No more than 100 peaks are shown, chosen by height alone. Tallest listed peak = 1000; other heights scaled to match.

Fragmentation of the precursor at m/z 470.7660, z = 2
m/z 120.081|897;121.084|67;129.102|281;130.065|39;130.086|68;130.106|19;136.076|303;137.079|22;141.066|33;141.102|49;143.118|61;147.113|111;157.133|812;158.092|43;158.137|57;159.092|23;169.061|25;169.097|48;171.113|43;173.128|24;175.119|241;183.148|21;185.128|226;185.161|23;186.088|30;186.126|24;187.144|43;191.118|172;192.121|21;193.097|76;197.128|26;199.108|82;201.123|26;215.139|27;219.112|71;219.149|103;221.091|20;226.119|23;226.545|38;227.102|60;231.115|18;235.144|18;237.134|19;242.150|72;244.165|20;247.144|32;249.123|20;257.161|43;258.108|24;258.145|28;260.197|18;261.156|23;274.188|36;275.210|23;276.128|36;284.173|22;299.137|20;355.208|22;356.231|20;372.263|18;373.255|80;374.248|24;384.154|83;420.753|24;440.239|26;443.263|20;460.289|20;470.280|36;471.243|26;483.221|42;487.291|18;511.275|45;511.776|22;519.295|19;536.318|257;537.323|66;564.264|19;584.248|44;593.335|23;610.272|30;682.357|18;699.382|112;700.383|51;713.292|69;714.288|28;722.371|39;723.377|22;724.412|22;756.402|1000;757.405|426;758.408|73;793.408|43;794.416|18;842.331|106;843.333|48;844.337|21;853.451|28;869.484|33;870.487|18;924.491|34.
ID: ALGYYVVR
How sure: 99%
Close rivals: none close
Chemical formula: C45H69N11O11 | Theoretical neutral mass: 939.5178 Da | Mass error: -0.4 ppm | Share of listed intensity explained: 54% | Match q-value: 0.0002 | Source protein: CinA-like protein (Ferpe_1812, H9UEC2) | Location: 32-39 | Taxon: Fervidobacterium pennivorans
Fragment matches:
136.076,Imm-Y
137.079,Imm-Y iso1
143.118,int LG-CO
157.133,a2
158.092,y1-NH3
158.137,a2 iso1
171.113,int LG
175.119,y1
185.128,b2
193.097,int GY-CO
221.091,int GY
242.150,b3
257.161,y2-NH3
274.188,y2
356.231,y3-NH3
373.255,y3
384.154,int GYY
483.221,int GYYV
519.295,y4-NH3
536.318,y4
537.323,y4 iso1
682.357,y5-NH3
699.382,y5
700.383,y5 iso1
756.402,y6
757.405,y6 iso1
758.408,y6 iso2
869.484,y7
870.487,y7 iso1

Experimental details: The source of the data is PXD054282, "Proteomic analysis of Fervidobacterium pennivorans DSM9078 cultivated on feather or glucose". Species: Fervidobacterium pennivorans DSM 9078. Conditions of this sample: strain: DSM 9078; genome: CP003260. Proteins were proteolysed with trypsin. Instrument: Orbitrap Exploris 480.